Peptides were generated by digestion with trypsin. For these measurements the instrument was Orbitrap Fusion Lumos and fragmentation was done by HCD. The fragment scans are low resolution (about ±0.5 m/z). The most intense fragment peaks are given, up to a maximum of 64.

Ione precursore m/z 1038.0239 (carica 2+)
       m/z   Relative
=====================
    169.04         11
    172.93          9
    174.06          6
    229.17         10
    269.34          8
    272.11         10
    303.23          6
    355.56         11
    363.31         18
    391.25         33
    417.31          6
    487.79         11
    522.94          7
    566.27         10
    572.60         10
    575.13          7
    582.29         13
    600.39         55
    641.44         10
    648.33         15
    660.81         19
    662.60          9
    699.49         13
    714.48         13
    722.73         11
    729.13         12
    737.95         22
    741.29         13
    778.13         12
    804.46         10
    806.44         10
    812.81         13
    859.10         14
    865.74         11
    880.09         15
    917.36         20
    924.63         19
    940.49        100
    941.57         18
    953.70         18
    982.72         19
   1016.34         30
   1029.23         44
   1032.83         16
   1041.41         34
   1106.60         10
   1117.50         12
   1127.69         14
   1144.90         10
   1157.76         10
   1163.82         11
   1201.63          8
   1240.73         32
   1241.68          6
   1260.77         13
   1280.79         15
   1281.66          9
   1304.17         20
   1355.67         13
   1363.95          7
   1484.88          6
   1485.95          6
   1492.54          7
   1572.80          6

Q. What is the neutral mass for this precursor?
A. 2074.033 Da, which is the difference m/z − 1.00728 multiplied by 2.

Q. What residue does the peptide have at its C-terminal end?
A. K = lysine.

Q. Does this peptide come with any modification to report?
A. Nope.

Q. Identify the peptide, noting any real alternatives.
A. LGGYLSEDQATPENPTVRK, very strong

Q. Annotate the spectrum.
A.
| m/z | ion |
|---|---|
| 303.23 | y2 +RK |
| 600.39 | y5 +PTV |
| 714.48 | y6 +N |
| 940.49 | y8 +PE |
| 1041.41 | y9 +T |
| 1240.73 | y11 +QA |
| 1355.67 | y12 +D |
| 1484.88 | y13 +E |
| 924.63 | y16 2+ +YLS |
| 391.25 | b4 |
| 1572.80 | b15 |
| 582.29 | y5-H2O |
| 1016.34 | b10-H2O |
| 1117.50 | b11-H2O |
| 363.31 | a4 |
| 1029.23 | parent-H2O 2+ |
| 941.57 | y8 isotope |
| 1241.68 | y11 isotope |
| 1485.95 | y13 isotope |

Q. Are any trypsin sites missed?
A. Missed sites: 1, after R18.

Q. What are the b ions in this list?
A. b4 and b15.